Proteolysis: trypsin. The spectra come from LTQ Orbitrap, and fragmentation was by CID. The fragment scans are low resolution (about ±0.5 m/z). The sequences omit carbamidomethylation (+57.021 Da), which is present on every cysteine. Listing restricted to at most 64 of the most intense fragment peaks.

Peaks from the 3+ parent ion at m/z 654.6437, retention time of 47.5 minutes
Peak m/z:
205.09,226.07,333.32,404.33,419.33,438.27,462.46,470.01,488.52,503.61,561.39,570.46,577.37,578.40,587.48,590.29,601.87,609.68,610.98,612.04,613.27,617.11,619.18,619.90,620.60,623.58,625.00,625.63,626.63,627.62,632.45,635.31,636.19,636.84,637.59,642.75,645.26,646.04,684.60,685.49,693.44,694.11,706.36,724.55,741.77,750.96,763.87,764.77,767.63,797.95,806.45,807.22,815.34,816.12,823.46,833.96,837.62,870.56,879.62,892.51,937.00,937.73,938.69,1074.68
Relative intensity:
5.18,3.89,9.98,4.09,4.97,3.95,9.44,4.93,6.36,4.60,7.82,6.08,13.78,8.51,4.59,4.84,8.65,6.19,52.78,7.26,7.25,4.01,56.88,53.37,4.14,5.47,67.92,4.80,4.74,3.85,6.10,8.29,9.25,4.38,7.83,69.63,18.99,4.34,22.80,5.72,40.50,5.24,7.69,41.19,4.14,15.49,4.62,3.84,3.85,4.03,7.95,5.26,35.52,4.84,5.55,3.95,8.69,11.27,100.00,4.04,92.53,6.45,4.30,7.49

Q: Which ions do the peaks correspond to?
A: 333.32 -> y3, 462.46 -> y4, 577.37 -> y5, 724.55 -> y6, 823.46 -> y7, 637.59 -> b7, 837.62 -> b9, 470.01 -> b10(2+), 570.46 -> b12(2+), 619.90 -> b13(2+), 693.44 -> b14(2+), 750.96 -> b15(2+), 815.34 -> b16(2+), 879.62 -> b17(2+), 937.00 -> b18(2+), 684.60 -> b14-H2O(2+), 870.56 -> b17-H2O(2+), 610.98 -> b13-H2O(2+) or y17-H2O(3+)

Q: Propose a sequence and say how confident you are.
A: GGPKPAEAETNSVFDEKDA - 99%